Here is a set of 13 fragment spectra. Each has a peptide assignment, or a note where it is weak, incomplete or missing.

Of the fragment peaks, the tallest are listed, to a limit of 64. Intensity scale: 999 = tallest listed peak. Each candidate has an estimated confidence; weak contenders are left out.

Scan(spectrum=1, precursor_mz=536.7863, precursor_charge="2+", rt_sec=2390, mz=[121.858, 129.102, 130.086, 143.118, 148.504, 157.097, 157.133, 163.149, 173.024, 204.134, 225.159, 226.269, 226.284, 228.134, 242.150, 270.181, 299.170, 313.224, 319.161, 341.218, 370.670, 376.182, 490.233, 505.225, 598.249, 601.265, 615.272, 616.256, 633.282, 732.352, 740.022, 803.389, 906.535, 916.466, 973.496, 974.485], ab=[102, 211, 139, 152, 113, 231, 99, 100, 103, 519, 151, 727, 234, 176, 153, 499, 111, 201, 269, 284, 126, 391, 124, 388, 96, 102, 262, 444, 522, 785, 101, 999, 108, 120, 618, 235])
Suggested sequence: VGLAVQEGN(deam)GK (99%)
Labelled peaks: 129.102 (a2), 130.086 (y1-NH3), 157.097 (b2), 204.134 (y2), 228.134 (int(VQ)), 242.150 (int(GLA)), 270.181 (b3), 299.170 (int(AVQ)), 313.224 (a4), 319.161 (y3), 341.218 (b4), 376.182 (y4), 505.225 (y5), 615.272 (y6-H2O), 616.256 (y6-NH3), 633.282 (y6), 732.352 (y7), 803.389 (y8), 916.466 (y9), 973.496 (y10)

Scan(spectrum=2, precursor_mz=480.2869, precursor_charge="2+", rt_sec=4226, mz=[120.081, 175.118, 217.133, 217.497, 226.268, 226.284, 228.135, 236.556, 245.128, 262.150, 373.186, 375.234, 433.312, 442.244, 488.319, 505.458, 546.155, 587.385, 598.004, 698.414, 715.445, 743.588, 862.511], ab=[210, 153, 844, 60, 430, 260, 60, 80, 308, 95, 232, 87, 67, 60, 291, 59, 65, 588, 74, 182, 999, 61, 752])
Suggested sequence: PFQVLLSR (99%)
Labelled peaks: 120.081 (immonium F), 175.118 (y1), 217.133 (a2), 228.135 (int(QV)), 245.128 (b2), 262.150 (y2), 373.186 (b3), 375.234 (y3), 488.319 (y4), 587.385 (y5), 715.445 (y6), 862.511 (y7)

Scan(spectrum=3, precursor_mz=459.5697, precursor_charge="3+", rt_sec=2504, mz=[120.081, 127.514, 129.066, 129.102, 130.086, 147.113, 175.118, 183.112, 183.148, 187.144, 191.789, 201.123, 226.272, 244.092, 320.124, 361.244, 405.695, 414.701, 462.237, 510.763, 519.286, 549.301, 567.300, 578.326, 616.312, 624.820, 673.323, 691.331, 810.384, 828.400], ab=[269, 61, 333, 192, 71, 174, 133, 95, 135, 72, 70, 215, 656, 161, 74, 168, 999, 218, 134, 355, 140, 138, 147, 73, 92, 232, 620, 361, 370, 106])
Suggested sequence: no reliable match

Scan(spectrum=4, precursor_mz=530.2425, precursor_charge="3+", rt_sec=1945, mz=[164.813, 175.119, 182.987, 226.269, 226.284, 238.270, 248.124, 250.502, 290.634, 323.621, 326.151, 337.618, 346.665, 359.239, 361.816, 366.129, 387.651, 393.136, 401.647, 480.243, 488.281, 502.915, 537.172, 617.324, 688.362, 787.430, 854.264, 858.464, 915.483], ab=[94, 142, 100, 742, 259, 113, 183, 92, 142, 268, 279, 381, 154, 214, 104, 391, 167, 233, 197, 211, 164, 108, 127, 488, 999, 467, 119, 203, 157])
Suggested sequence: C(triox)RDNHGAVAEEALR (85%)
Labelled peaks: 175.119 (y1), 337.618 (b5 2+), 359.239 (y3), 366.129 (b6 2+), 393.136 (b7-NH3 2+), 401.647 (b7 2+), 488.281 (y4), 537.172 (b4), 617.324 (y5), 688.362 (y6), 787.430 (y7), 858.464 (y8), 915.483 (y9)

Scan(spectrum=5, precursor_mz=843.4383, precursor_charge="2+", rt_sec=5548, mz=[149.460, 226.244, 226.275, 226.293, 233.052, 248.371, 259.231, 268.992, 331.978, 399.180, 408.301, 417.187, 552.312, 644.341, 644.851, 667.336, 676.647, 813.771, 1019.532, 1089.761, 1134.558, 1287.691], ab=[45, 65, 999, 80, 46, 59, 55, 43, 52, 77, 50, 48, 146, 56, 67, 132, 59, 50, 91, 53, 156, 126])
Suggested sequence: C(pyrocam)VRPPLVVDDITYR (40%)
Labelled peaks: 399.180 (b3), 552.312 (y4), 667.336 (y5), 1019.532 (b9), 1134.558 (b10), 1287.691 (y11)

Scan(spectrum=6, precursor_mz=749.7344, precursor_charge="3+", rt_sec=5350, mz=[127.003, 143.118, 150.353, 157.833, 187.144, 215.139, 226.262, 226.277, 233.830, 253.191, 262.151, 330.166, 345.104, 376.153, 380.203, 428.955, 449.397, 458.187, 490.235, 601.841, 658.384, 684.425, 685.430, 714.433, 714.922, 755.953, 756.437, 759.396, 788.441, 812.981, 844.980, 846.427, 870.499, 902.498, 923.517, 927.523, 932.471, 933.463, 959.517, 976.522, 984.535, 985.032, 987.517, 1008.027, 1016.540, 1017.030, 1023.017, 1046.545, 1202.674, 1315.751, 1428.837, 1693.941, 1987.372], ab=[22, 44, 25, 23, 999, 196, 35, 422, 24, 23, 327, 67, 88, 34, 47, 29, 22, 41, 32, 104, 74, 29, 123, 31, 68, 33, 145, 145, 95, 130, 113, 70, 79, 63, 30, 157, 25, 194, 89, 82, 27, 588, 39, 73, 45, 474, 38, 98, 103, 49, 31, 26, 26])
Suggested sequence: TAVESAQ(deam)MLLRIDDIVSGLSK (40%); else TAVESAQMLLRIDDIVSGLSK isolated at M+1 (5%)
Labelled peaks for the leading candidate: 601.841 (y11 2+), 658.384 (y12 2+), 685.430 (y7-H2O), 714.922 (y13 2+), 844.980 (y15 2+), 1202.674 (y11), 1315.751 (y12), 1428.837 (y13)

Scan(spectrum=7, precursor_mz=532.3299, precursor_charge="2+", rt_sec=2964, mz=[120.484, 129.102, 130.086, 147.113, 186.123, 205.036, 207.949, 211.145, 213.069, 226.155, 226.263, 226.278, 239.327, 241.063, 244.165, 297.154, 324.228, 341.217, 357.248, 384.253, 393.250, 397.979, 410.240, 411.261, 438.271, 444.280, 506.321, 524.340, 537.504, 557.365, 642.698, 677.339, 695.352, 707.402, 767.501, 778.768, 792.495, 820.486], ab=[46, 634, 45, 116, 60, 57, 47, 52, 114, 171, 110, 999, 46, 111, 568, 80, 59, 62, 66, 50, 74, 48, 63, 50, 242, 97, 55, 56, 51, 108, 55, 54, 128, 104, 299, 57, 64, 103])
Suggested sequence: (pyro)-EGKPLISLPK (70%)
Labelled peaks: 129.102 (y1-H2O), 130.086 (y1-NH3), 147.113 (y1), 226.155 (y2-H2O), 244.165 (y2), 297.154 (b3), 324.228 (int(PLI)), 357.248 (y3), 384.253 (y7 2+), 411.261 (int(PLIS)), 444.280 (y4), 524.340 (int(PLISL)), 557.365 (y5), 707.402 (b7), 767.501 (y7), 792.495 (a8), 820.486 (b8)

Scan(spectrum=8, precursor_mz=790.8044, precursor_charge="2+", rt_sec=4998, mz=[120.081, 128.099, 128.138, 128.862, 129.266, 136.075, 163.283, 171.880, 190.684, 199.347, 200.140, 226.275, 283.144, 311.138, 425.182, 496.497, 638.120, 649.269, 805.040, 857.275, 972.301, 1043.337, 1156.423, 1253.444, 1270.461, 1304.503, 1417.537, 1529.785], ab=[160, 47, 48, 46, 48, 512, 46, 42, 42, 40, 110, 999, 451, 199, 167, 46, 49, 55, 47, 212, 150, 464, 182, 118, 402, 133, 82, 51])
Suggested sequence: YFNIADNEAEDEE and a sodium ion in place of a proton (+21.982 Da), position not fixed by the fragments (90%)
Labelled peaks: 120.081 (immonium F), 136.075 (immonium Y), 283.144 (a2), 311.138 (b2), 425.182 (b3), 857.275 (y7), 972.301 (y8), 1043.337 (y9), 1156.423 (y10), 1253.444 (y11-NH3), 1270.461 (y11), 1304.503 (b11), 1417.537 (y12)

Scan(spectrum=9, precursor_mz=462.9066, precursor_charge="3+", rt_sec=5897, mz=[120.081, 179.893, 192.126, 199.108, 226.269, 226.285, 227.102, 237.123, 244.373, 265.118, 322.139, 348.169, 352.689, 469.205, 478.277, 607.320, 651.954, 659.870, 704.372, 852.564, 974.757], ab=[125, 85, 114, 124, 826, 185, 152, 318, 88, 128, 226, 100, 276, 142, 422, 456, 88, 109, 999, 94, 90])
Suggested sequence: TYGFLTPELW(kyn)R (85%)
Labelled peaks: 120.081 (immonium F), 199.108 (int(TP)), 227.102 (int(PE)), 237.123 (a2), 265.118 (b2), 322.139 (b3), 348.169 (y2-NH3), 352.689 (y5 2+), 469.205 (b4), 478.277 (y3), 607.320 (y4), 704.372 (y5)

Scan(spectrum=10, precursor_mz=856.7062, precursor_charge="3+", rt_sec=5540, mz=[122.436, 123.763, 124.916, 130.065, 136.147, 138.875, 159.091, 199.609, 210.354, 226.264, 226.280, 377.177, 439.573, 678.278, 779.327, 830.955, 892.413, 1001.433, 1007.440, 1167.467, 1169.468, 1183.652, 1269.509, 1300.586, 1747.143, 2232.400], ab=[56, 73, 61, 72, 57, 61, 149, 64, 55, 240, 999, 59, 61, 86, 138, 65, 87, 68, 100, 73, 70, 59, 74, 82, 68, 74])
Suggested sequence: IGTYEGHN(deam)GAIWTC(cam)DITWDSDR (90%)
Labelled peaks: 159.091 (immonium W), 377.177 (y3), 678.278 (y5), 779.327 (y6), 892.413 (y7), 1001.433 (b10), 1007.440 (y8), 1167.467 (y9), 1300.586 (b12)

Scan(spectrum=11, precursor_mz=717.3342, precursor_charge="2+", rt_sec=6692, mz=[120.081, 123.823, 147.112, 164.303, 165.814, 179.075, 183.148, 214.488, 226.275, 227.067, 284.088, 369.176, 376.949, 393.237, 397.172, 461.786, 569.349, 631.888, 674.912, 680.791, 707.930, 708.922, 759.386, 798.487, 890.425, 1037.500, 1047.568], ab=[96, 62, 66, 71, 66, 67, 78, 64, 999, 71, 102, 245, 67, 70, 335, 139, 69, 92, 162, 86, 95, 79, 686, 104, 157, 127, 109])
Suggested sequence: EN(-nh3)GIFMPLDDATK (70%)
Labelled peaks: 120.081 (immonium F), 147.112 (y1), 227.067 (b2), 284.088 (b3), 369.176 (a4), 397.172 (b4), 759.386 (y7), 890.425 (y8), 1037.500 (y9)

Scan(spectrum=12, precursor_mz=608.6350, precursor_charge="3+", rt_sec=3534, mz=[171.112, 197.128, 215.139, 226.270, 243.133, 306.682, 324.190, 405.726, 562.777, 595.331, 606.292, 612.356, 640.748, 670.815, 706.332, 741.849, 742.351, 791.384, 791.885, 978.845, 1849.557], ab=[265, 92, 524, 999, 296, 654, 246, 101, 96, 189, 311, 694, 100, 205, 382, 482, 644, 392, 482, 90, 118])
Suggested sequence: EIVAAESYAYDPSRPR (90%)
Labelled peaks: 171.112 (int(VA)), 215.139 (a2), 243.133 (b2), 306.682 (y5 2+), 324.190 (b3-H2O), 562.777 (y9 2+), 595.331 (y5-NH3), 606.292 (y10 2+), 612.356 (y5), 670.815 (y11 2+), 706.332 (y12 2+), 741.849 (y13 2+), 742.351 (y13 2+ isotope), 791.384 (y14 2+), 791.885 (y14 2+ isotope)

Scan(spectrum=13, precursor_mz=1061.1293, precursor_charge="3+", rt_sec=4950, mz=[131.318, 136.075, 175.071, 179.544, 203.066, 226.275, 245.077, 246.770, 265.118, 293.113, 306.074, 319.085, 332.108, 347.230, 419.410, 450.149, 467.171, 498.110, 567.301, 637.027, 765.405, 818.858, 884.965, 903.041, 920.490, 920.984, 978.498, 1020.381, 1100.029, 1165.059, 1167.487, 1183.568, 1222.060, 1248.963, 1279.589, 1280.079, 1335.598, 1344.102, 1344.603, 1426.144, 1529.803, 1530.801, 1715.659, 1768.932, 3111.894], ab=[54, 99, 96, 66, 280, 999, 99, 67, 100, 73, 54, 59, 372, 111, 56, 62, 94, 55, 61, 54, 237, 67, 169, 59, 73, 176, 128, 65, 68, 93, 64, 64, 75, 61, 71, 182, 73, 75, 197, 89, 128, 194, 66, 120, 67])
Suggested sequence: SDEYEDDEEDDAPAAPKDDDVDVTVVTVK (90%)
Labelled peaks: 136.075 (immonium Y), 175.071 (a2), 203.066 (b2), 332.108 (b3), 347.230 (y3), 765.405 (y14 2+), 884.965 (y17 2+), 920.490 (y18 2+), 1100.029 (y21 2+), 1222.060 (y23 2+), 1279.589 (y24 2+), 1280.079 (y24 2+ isotope), 1335.598 (y25-NH3 2+), 1344.102 (y25 2+), 1344.603 (y25 2+ isotope), 1529.803 (y14), 1530.801 (y14 isotope), 1768.932 (y17)

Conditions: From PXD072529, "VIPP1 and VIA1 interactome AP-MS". Organisms in this study: Synechocystis sp. PCC 6803 and Chlamydomonas reinhardtii. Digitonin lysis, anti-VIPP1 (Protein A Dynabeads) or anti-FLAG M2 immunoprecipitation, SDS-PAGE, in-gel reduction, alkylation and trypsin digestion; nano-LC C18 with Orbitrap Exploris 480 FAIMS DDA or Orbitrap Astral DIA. Experimental condition: extract: co-immunoprecipitation eluate, in-gel trypsin digest. Proteins were cut into peptides with trypsin. The technique used to fragment the peptides was HCD.